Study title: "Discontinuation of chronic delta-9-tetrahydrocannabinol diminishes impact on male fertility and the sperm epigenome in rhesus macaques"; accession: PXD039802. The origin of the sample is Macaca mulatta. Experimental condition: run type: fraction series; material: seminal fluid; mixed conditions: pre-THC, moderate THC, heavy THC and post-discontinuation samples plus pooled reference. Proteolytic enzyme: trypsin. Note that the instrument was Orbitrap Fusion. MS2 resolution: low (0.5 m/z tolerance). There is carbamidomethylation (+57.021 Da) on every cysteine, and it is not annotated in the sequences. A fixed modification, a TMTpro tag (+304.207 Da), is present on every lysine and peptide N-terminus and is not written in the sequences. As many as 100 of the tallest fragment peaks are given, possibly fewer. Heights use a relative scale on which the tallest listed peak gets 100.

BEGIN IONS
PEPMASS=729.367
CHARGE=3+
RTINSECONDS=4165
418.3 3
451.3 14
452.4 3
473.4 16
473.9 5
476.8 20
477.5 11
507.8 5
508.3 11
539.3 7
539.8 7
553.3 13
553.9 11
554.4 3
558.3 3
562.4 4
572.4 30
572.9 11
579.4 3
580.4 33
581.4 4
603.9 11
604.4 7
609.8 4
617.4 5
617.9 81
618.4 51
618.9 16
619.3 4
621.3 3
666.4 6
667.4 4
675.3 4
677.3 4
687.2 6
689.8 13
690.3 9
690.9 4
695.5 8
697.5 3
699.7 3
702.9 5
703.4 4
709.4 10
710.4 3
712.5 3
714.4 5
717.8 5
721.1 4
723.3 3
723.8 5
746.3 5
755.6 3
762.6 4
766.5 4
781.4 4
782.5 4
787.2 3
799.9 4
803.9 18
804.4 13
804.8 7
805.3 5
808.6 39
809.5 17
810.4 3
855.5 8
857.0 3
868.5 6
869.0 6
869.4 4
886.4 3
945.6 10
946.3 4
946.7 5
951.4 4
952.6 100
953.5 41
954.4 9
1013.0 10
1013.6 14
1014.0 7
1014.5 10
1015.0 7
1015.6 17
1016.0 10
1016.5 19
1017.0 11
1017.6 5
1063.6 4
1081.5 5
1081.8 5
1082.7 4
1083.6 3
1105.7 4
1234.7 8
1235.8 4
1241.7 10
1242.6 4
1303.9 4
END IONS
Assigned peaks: 451.3 [y1], 580.4 [y2], 695.5 [y3], 855.5 [y4], 952.6 [y5], 476.8 [y5++], 1081.5 [y6], 1241.7 [y7], 689.8 [y8++], 418.3 [b1], 709.4 [b4], 808.6 [b5], 945.6 [b6], 473.4 [b6++], 1105.7 [b7], 553.3 [b7++], 1234.7 [b8], 617.9 [b8++], 803.9 [b11++ or y10-H2O++], 452.4 [y1 isotope], 581.4 [y2 isotope], 710.4 [b4 isotope], 809.5 [b5 isotope], 953.5 [y5 isotope], 1235.8 [b8 isotope], 1242.6 [y7 isotope]
Best match: LGSFVHCEPCDEK (prob. 99%)
Elemental formula: C82[13C]14H150N20[15N]4O29S2
Calculated mass: 2185.0793 Da
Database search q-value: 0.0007
Protein: Insulin-like growth factor-binding protein 5 (IGFBP5, F6YKJ0)
Location: 21-33
Protein's organism: Macaca mulatta
Measured neutral mass: 2185.079 Da
Cleavage: one end was not made by the enzyme
Order not shown by the fragments: G2-F4